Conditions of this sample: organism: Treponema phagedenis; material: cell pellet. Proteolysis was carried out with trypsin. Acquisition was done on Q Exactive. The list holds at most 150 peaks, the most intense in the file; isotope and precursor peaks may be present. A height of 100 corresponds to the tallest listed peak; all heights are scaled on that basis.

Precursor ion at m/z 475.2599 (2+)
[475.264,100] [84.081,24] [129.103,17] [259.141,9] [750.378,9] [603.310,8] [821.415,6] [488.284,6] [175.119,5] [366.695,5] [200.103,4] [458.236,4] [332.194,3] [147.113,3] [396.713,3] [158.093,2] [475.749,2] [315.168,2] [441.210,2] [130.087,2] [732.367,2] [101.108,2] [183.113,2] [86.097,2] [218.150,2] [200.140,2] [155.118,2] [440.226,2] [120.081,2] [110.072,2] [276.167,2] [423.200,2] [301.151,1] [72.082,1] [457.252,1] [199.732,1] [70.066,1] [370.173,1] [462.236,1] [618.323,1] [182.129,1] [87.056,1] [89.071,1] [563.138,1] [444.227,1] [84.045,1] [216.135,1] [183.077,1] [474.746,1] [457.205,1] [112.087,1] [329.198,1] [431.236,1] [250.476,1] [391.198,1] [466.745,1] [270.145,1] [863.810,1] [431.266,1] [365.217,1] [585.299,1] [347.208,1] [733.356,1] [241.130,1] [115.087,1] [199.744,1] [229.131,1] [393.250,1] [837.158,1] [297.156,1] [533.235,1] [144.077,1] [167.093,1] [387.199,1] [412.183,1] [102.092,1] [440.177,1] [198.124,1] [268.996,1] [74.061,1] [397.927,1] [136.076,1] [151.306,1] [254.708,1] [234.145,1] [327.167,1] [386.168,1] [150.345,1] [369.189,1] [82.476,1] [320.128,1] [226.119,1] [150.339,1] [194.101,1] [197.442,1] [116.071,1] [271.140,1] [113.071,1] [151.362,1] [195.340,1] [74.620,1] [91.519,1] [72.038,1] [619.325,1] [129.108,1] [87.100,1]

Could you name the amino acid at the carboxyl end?
Lysine (K)

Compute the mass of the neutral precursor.
With 1.00728 as the proton mass, (m/z − 1.00728) × 2 = 948.505 Da.

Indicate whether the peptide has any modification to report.
Yes. To be listed: deamidation on N4.

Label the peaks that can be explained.
m/z 72.082: immonium V
m/z 84.081: immonium K-17
m/z 87.056: immonium N
m/z 101.108: a1
m/z 120.081: immonium F
m/z 129.103: y1-18
m/z 130.087: y1-17
m/z 147.113: y1
m/z 182.129: b2-18
m/z 183.113: b2-17
m/z 200.140: b2
m/z 216.135: y4(2+)
m/z 218.150: y2
m/z 271.140: int GVN
m/z 301.151: b6-17(2+)
m/z 315.168: y3-17
m/z 329.198: b3-18
m/z 332.194: y3
m/z 347.208: b3
m/z 386.168: int N(deam)GVN
m/z 431.266: y4
m/z 444.227: b4-18
m/z 462.236: b4
m/z 466.745: prec-17(2+)
m/z 488.284: y5
m/z 603.310: y6
m/z 618.323: b6
m/z 619.325: b6 iso1
m/z 732.367: b7
m/z 733.356: y7-17
m/z 750.378: y7
m/z 821.415: y8

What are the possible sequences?
KAFN(deam)GVNAK - 0.99

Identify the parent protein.
Leucine Rich Repeat protein (FUT82_15790, A0A0B7H2V0, Treponema phagedenis), residues 266 to 274.

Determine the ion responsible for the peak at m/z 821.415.
m/z 821.415 corresponds to y8, i.e. the last 8 residues (AFNGVNAK), charge 1+.